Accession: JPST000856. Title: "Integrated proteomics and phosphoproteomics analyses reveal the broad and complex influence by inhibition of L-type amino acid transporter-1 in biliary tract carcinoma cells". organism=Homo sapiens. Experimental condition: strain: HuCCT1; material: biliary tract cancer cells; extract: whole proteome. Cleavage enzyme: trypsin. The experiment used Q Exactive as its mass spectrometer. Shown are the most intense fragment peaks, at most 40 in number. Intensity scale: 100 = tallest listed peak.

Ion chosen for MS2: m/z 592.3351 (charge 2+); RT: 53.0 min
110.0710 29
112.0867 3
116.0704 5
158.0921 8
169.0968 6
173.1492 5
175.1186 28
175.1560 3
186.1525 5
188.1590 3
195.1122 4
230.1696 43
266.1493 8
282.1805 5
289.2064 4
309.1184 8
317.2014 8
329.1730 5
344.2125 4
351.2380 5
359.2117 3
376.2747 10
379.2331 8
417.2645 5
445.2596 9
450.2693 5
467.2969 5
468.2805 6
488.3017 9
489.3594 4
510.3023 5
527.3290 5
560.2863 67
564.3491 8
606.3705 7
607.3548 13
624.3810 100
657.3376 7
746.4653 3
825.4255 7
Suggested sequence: [TMT6plex]-SQDPPALAR (almost certain, 99%)
Modifications: a TMT 6/10/11-plex tag on the N-terminus
Theoretical neutral mass: 1182.6560 Da
Mass error: -0.3 ppm
Matched intensity: 73%
Species: Homo sapiens
Neutral mass: 1182.656 Da
Order taken from the database: P5-A6, L7-A8
Marked peaks: 112.0867 -> imm. R-17, 158.0921 -> y1-17, 169.0968 -> PA internal, 175.1186 -> y1, 195.1122 -> PP internal, 230.1696 -> intact tag, 266.1493 -> PPA internal, 282.1805 -> PAL internal, 289.2064 -> a1, 317.2014 -> b1, 379.2331 -> PPAL internal, 417.2645 -> a2, 445.2596 -> b2, 450.2693 -> PPALA internal, 510.3023 -> y5-17, 527.3290 -> y5, 560.2863 -> b3, 607.3548 -> y6-17, 624.3810 -> y6, 657.3376 -> b4, 825.4255 -> b6